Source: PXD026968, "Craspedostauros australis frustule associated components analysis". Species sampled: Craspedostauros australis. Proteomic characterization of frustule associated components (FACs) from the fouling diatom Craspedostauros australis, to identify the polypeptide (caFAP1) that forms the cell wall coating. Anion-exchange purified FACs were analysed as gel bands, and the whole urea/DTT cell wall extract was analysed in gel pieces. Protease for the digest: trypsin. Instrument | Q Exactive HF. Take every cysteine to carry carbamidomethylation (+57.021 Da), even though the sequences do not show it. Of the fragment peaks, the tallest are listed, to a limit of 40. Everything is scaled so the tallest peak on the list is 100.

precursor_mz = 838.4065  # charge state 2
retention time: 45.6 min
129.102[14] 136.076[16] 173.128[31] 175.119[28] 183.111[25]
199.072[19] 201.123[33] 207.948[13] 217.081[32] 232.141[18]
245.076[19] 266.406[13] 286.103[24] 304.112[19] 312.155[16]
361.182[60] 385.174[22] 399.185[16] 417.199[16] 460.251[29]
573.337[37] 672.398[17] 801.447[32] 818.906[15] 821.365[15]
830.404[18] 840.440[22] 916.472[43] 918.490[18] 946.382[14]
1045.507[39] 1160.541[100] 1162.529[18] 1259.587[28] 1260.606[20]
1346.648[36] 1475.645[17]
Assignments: 175.119 = y1 | 232.141 = y2 | 361.182 = y3 | 460.251 = y4 | 573.337 = y5 | 672.398 = y6 | 801.447 = y7 | 916.472 = y8 | 1045.507 = y9 | 1160.541 = y10 | 1346.648 = y12 | 201.123 = b2 | 417.199 = b4 | 183.111 = b2-H2O | 312.155 = b3-H2O | 399.185 = b4-H2O | 173.128 = a2 | 199.072 = SE-H2O internal | 217.081 = SE internal | 245.076 = DE internal | 286.103 = SES-H2O internal | 304.112 = SES internal
Potential peptides:
1. ISESVDEDEVLVEGR | very high
Modified residues: none
Monoisotopic mass: 1674.7948 Da
Cleavages seen: 13 of 14
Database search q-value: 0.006
Source protein: VWFD domain-containing protein (CAUS1442_LOCUS2812, A0A7R9WQ56)
Measured neutral mass: 1674.798 Da
Cleavage: one end was not made by the enzyme